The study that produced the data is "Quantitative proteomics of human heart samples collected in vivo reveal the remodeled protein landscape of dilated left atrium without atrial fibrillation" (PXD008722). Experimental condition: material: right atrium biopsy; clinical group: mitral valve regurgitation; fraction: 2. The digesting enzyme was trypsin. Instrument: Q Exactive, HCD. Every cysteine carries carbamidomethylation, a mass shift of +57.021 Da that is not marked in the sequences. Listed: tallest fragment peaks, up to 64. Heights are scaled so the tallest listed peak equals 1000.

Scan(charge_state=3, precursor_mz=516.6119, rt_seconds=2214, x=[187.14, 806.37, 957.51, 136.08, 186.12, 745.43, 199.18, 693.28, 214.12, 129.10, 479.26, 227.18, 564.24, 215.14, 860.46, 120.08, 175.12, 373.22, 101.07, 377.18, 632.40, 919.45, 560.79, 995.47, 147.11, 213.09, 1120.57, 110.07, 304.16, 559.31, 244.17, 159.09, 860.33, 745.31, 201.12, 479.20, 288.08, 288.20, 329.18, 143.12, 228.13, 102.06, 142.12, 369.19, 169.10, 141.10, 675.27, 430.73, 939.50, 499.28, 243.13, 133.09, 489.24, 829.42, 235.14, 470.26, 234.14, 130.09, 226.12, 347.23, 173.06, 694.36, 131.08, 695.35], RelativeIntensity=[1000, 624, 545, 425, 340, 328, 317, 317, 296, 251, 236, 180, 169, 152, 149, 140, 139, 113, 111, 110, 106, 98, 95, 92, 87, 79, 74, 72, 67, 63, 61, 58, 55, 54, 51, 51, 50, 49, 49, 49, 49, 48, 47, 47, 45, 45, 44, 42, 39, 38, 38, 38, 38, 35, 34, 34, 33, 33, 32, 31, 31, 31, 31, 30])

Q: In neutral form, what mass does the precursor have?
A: Computed: 1546.814 Da. Method: (m/z − 1.00728) × 3.

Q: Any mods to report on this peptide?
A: Yes, modified as follows: deamidation on N7.

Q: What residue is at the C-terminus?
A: Lysine [K].

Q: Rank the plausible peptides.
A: TINVYPN[+0.9840]FRPTPK
P(correct): 99%

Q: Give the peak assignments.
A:
120.08 F immonium
129.10 y1-H2O+
130.09 y1-NH3+
136.08 Y immonium
147.11 y1+
186.12 internal-NV-CO
187.14 a2+
213.09 internal-PN[+0.9840]
214.12 internal-NV
215.14 b2+
228.13 internal-IN
244.17 y2+
329.18 b3+
373.22 y6++
377.18 internal-NVY
430.73 y7++
470.26 y8-H2O++
479.26 y8++
560.79 y9++
745.43 y6+
860.46 y7+
939.50 y8-H2O+
957.51 y8+
1120.57 y9+

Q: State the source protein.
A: NADH dehydrogenase [ubiquinone] 1 beta subcomplex subunit 4 (NDUFB4, O95168), residues 73 to 85.

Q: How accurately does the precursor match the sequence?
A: Theoretical m/z = 516.6121, thus error = -0.3 ppm.